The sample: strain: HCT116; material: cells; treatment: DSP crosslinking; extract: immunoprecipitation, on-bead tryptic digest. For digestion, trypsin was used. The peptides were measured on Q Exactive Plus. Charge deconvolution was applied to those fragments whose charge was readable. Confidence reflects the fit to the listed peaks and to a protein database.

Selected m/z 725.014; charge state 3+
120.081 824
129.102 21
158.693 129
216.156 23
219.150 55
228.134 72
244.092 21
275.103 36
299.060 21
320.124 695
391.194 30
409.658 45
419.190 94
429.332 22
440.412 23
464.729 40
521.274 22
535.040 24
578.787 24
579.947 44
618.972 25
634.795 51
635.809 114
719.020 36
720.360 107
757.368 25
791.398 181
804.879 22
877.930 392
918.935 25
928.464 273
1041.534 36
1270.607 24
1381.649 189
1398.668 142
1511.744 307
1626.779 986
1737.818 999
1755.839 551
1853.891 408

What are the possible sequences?
DGFVQDIQNDIHASSSLNGR (confidence 99%)

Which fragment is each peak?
{"imm F": 120.081, "internal VQ": 228.134, "internal QD": 244.092, "b3": 320.124, "a4": 391.194, "b4": 419.190, "y9^2+": 464.729, "y10^2+": 521.274, "y11^2+": 578.787, "y12^2+": 635.809, "y7": 720.360, "y8": 791.398, "y15-H2O^2+": 804.879, "y16^2+": 877.930, "y17-NH3^2+": 918.935, "y9": 928.464, "y10": 1041.534, "y12": 1270.607, "y13-NH3": 1381.649, "y13": 1398.668, "y14": 1511.744, "y15": 1626.779, "y16-NH3": 1737.818, "y17": 1853.891}

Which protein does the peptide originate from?
Acyl-CoA-binding domain-containing protein 5 (ACBD5, Q5T8D3), residues 242 to 261.

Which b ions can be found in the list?
b3 and b4.